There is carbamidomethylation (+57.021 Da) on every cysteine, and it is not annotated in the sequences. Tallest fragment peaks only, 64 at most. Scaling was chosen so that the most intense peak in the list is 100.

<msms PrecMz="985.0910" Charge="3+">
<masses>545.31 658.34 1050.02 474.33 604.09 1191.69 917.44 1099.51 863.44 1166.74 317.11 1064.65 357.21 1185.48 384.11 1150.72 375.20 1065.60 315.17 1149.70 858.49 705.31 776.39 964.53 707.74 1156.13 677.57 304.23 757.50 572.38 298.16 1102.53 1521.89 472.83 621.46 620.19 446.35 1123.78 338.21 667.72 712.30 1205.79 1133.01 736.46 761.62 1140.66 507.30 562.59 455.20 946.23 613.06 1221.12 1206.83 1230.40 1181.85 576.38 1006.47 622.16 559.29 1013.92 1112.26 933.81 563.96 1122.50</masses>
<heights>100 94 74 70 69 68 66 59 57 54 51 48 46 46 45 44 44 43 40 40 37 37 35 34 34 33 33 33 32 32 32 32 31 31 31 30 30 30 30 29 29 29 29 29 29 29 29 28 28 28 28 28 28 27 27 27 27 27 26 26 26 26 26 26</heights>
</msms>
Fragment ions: 338.21 y(2), 604.09 y(4), 705.31 y(5), 776.39 y(6), 863.44 y(7), 964.53 y(8), 1521.89 y(13), 761.62 y(13)++, 1006.47 y(17)++, 1050.02 y(18)++, 1099.51 y(19)++, 1156.13 y(20)++, 1191.69 y(21)++, 572.38 b(5), 304.23 b(3)-H3PO4, 384.11 b(3)-H2O, 375.20 b(4)-H3PO4, 455.20 b(4)-H2O, 474.33 b(5)-H3PO4, 545.31 b(6)-H3PO4, 658.34 b(7)-H3PO4, 757.50 b(8)-H3PO4, 667.72 b(13)-H3PO4++, 1166.74 y(10) or b(22)-H2O++
Best match: SFS(+79.97)AVAIVSSCENPEETTTSATHEYR, 70% / S(+79.97)FSAVAIVSSCENPEETTTSATHEYR, 25%
The peaks do not settle the modification site.
From protein: Inward rectifier potassium channel 16 (KCNJ16, Q9NPI9) | Protein positions: 373-398 | Taxon: Homo sapiens | Measured neutral mass: 2952.251 Da

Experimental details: The sample was taken from Homo sapiens. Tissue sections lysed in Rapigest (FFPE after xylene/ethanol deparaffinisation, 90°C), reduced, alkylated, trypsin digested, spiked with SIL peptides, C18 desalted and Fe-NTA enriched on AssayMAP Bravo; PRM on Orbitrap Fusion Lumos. Recorded for this sample: material: fresh frozen brain tissue; clinical group: glioblastoma multiforme. Acquisition was done on Orbitrap Fusion Lumos. Low-resolution MS/MS; allow 0.5 m/z on fragment masses.